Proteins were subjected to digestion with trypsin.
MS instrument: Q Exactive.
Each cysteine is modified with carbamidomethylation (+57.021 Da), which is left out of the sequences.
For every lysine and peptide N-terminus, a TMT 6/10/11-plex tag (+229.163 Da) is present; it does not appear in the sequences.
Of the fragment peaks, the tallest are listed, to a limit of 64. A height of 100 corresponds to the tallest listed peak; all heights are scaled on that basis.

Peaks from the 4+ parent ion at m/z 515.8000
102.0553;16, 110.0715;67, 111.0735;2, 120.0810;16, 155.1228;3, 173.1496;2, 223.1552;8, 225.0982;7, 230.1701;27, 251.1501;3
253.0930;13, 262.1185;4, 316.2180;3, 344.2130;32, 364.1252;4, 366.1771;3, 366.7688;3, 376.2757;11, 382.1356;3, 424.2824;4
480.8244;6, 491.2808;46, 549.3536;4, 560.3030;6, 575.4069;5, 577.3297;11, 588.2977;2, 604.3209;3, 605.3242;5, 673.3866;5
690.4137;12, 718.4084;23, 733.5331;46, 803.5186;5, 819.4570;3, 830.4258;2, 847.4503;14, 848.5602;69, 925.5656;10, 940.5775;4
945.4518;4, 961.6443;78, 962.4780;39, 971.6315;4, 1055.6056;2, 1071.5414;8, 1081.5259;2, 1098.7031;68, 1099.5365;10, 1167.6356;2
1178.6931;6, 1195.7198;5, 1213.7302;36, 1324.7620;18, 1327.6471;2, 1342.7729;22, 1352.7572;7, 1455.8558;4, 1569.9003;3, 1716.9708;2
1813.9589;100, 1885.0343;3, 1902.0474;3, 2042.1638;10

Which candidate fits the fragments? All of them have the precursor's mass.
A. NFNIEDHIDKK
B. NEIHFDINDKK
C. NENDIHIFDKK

Answer: A
Matched b and y fragment ions: 18 for A, 6 for B and 6 for C.

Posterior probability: 0.99
Peak assignments: {"102.06": "imm E", "110.07": "imm H", "111.07": "imm H M+1", "120.08": "imm F", "223.16": "internal-HI-28", "225.10": "internal-DH-28", "230.17": "cleaved tag", "251.15": "internal-HI", "253.09": "internal-DH", "262.12": "internal-FN", "316.22": "a1", "344.21": "b1", "364.13": "internal-EDH-18", "366.18": "internal-DHI", "376.28": "y1", "382.14": "internal-EDH", "491.28": "b2", "577.33": "a3", "588.30": "b3-17", "605.32": "b3", "690.41": "a4", "718.41": "b4", "733.53": "y2", "819.46": "a5", "830.43": "b5-17", "847.45": "b5", "848.56": "y3", "945.45": "b6-17", "961.64": "y4", "962.48": "b6", "1071.54": "a7", "1081.53": "b7-18", "1098.70": "y5", "1099.54": "b7", "1195.72": "y6-18", "1213.73": "y6", "1324.76": "y7-18", "1327.65": "b9", "1342.77": "y7", "1455.86": "y8", "1569.90": "y9", "1716.97": "y10"}